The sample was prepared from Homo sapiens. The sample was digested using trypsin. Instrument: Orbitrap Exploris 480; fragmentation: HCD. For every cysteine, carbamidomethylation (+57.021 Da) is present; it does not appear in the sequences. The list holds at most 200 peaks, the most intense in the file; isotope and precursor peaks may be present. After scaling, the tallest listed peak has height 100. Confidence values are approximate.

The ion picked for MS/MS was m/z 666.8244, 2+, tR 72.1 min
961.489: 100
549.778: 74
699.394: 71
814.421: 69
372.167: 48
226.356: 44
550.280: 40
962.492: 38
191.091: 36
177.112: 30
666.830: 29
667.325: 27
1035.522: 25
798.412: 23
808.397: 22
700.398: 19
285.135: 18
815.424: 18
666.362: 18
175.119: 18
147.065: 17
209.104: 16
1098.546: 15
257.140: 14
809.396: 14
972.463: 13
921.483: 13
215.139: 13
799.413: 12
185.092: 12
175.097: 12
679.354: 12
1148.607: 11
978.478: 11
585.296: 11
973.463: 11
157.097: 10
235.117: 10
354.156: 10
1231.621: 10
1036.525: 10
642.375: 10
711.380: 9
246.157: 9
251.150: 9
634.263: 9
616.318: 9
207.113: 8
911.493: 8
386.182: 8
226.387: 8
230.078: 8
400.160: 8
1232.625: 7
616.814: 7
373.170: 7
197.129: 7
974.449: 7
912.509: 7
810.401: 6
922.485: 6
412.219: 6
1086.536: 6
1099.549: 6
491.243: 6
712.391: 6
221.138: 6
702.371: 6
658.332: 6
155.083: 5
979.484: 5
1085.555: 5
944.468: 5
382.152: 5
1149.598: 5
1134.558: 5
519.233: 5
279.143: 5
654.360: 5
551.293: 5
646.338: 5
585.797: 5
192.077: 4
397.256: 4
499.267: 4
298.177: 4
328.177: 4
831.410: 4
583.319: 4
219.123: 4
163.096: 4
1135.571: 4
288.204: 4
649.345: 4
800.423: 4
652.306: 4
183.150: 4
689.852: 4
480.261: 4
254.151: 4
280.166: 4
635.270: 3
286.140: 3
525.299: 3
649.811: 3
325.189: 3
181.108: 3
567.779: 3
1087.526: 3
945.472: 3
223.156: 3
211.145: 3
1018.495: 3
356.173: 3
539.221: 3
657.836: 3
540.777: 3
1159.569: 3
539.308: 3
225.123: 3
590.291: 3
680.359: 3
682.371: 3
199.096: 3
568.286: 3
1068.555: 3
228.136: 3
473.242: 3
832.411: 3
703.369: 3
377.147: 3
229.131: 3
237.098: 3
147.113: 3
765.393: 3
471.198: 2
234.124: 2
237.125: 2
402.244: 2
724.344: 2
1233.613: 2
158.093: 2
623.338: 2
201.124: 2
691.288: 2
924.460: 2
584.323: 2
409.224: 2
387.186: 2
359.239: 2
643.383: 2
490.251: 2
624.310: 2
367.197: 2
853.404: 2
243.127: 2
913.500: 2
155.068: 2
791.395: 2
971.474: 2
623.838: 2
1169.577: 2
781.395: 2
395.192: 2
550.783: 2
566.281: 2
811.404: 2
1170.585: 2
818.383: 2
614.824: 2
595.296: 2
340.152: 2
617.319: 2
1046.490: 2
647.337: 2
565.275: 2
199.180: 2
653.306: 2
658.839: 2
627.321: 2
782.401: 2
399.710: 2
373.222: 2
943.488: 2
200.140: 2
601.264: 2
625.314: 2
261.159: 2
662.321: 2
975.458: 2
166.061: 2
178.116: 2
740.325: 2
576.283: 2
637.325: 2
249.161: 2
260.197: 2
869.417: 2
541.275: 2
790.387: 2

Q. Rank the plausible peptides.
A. YAHFDGPWIAR 99%

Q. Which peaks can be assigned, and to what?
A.
175.12 → y1
246.16 → y2
359.24 → y3
642.38 → y5
699.39 → y6
814.42 → y7
961.49 → y8
1098.55 → y9
549.78 → y9^2
1169.58 → y10
585.30 → y10^2
372.17 → b3
519.23 → b4
634.26 → b5
691.29 → b6
158.09 → y1-NH3
229.13 → y2-NH3
682.37 → y6-NH3
944.47 → y8-NH3
540.78 → y9-H2O^2
354.16 → b3-H2O
207.11 → a2
491.24 → a4
666.83 → p^2
155.08 → internal GP
181.11 → internal AH-CO
209.10 → internal AH
257.14 → internal HF-CO
285.14 → internal HF
356.17 → internal AHF
400.16 → internal HFD
471.20 → internal AHFD
286.14 → internal HF+i
373.17 → b3+i
541.28 → y9-H2O^2+i
550.28 → y9^2+i
550.78 → y9^2+2i
585.80 → y10^2+i
635.27 → b5+i
643.38 → y5+i
700.40 → y6+i
815.42 → y7+i
945.47 → y8-NH3+i
962.49 → y8+i
1099.55 → y9+i
1170.59 → y10+i

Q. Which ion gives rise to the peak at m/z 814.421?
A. Ion: y7. m/z: 814.421. Corresponds to the last 7 residues (DGPWIAR), charge 1+.

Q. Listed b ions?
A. b3, b4, b5 and b6.

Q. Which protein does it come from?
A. Unconventional myosin-VI (MYO6, Q9UM54), residues 1203 to 1213.